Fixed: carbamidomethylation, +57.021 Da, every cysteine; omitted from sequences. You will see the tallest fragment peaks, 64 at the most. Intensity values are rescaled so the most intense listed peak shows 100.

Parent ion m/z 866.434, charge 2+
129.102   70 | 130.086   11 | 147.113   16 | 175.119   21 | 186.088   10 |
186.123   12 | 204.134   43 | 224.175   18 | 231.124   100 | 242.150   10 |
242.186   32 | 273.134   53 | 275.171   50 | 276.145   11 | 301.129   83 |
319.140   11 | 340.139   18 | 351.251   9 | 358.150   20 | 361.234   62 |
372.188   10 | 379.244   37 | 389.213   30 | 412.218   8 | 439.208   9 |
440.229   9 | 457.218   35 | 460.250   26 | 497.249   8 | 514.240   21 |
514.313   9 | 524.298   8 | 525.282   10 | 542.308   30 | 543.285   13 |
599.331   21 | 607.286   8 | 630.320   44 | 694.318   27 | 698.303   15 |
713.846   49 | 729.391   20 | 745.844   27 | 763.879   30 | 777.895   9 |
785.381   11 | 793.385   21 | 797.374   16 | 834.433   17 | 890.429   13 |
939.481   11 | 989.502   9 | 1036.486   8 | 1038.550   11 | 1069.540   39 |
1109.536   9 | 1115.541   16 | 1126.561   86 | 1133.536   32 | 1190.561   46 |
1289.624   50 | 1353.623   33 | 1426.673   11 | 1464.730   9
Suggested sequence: LKHYGPGWVSM(+15.99)ANAGK
Posterior probability: 99%
Elemental formula: C78H118N22O21S | Backbone bonds with an ion: 13 of 15 | Precursor neutral mass: 1730.853 Da | Order taken from the database: L1-K2, G7-W8
Peak assignments: 147.113 (y1); 204.134 (y2); 275.171 (y3); 389.213 (y4); 460.250 (y5); 607.286 (y6); 694.318 (y7); 793.385 (y8); 1036.486 (y10); 1133.536 (y11); 1190.561 (y12); 1353.623 (y13); 745.844 (y14++); 242.186 (b2); 379.244 (b3); 542.308 (b4); 599.331 (b5); 939.481 (b8); 1038.550 (b9); 129.102 (y1-H2O); 130.086 (y1-NH3); 186.123 (y2-H2O); 372.188 (y4-NH3); 543.285 (y6-CH4SO); 630.320 (y7-CH4SO); 729.391 (y8-CH4SO); 1069.540 (y11-CH4SO); 1126.561 (y12-CH4SO); 1289.624 (y13-CH4SO); 713.846 (y14-CH4SO++); 224.175 (b2-H2O); 361.234 (b3-H2O); 524.298 (b4-H2O); 525.282 (b4-NH3); 1464.730 (b14-CH4SO); 351.251 (a3); 514.313 (a4); 834.433 (prec-CH4SO++); 186.088 (internal AN); 273.134 (internal HY-CO); 301.129 (internal HY); 358.150 (internal HYG); 440.229 (internal PGWV)

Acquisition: The specimen is from Homo sapiens. The sample: clinical group: histologically normal; time: fetal; material: testis; extract: basic reversed-phase peptide fractionation; method: basic reversed-phase fractionation, LTQ Orbitrap Elite; fraction: 23. The protein sample was treated with trypsin for digestion. Fragmented using HCD.